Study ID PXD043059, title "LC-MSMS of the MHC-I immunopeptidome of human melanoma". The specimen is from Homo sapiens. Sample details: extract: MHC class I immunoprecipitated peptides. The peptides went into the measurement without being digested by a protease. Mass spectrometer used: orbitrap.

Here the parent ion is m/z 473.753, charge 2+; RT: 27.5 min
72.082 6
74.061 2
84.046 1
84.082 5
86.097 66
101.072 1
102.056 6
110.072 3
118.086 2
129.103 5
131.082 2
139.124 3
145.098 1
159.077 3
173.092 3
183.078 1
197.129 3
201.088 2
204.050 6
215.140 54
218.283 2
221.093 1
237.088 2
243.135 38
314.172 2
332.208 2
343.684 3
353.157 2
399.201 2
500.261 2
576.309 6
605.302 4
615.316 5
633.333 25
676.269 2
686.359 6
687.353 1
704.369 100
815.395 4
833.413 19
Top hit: LEAGTNRSV (0.99)
Molecular formula: C38H67N13O15 | Share of listed intensity explained: 88% | Bond coverage: 5 of 8 | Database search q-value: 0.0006 | Protein match: Cortactin-binding protein 2 (CTTNBP2, Q8WZ74) | Taxon: Homo sapiens | Precursor neutral mass: 945.491 Da
Peak assignments: y7 704.37 | imm. L/I 86.10 | a2 215.14 | b2 243.14 | y6 633.33 | y8 833.41 | imm. E 102.06 | y5 576.31 | imm. V 72.08 | y7-H2O 686.36 | y6-H2O 615.32 | y8-H2O 815.40 | internal EA-CO 173.09 | y7-H2O++ 343.68 | internal GT 159.08 | y1 118.09 | internal GT-CO 131.08 | imm. T 74.06 | internal EA 201.09 | b3 314.17 | imm. E-H2O 84.05 | internal EA-H2O 183.08